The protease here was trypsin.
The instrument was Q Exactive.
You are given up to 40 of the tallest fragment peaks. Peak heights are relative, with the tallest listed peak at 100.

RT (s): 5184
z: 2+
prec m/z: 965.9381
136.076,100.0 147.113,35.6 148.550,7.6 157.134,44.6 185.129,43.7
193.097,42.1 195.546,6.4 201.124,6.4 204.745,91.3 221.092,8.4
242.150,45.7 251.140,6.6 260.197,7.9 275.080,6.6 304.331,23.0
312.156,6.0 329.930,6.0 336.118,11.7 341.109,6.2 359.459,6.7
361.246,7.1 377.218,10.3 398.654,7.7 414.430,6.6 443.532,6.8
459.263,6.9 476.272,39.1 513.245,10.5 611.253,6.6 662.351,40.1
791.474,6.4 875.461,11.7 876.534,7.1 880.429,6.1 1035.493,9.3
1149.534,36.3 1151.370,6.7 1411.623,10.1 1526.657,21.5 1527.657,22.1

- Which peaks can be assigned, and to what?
  y1 = 147.113, y2 = 260.197, y3 = 361.246, y4 = 476.272, y5 = 662.351, y7 = 875.461, y8 = 1035.493, y9 = 1149.534, y11 = 1411.623, y12 = 1526.657, b2 = 185.129, b3 = 242.150, a2 = 157.134, int. GY-28 = 193.097, int. GY = 221.092, int. NC[Carbamidomethyl] = 275.080, int. GYD = 336.118, Y immonium = 136.076, y12+i = 1527.657

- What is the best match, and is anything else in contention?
    LAGYDDFNC[Carbamidomethyl]NVWDTLK, 0.99

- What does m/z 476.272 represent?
  The ion y4 accounts for m/z 476.272: the last 4 residues (DTLK), charge 1+.